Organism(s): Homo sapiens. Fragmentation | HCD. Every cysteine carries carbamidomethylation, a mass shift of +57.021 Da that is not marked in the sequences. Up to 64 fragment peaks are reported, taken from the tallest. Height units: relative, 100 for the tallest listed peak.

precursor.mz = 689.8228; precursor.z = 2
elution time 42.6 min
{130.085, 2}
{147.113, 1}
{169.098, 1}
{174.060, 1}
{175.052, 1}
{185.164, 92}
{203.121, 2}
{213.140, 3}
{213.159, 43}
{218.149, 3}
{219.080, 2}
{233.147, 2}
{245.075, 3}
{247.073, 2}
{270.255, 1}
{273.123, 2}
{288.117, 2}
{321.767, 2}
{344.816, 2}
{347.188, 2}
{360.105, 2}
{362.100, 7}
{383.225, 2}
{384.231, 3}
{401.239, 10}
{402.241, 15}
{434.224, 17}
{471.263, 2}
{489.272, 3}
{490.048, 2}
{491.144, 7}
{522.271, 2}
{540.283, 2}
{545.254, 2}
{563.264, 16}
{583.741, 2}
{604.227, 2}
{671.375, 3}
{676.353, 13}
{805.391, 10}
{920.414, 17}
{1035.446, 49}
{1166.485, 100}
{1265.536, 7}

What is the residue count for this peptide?
12 amino acid residues.

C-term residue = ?
Lysine, symbol K.

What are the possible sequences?
#1 LVMDDEIESEAK, confident, 99%

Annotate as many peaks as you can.
1166.485 y10, 185.164 a2, 1035.446 y9, 213.159 b2, 920.414 y8, 434.224 y4, 563.264 y5, 676.353 y6, 805.391 y7, 491.144 internal MDDE, 362.100 internal MDD, 1265.536 y11, 218.149 y2, 245.075 internal DE, 583.741 y10^2, 219.080 internal MD-CO, 360.105 internal DDE, 247.073 internal MD, 288.117 internal SEA, 545.254 y5-H2O, 347.188 y3, 130.085 y1-NH3, 147.113 y1

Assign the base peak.
m/z 1166.485, ion y10, the last 10 residues (MDDEIESEAK), charge 1+.

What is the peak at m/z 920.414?
The ion observed at m/z 920.414 is y8. It represents the last 8 residues (DEIESEAK), charge 1+.

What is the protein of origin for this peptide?
Nexilin (NEXN, Q0ZGT2), residues 227 to 238.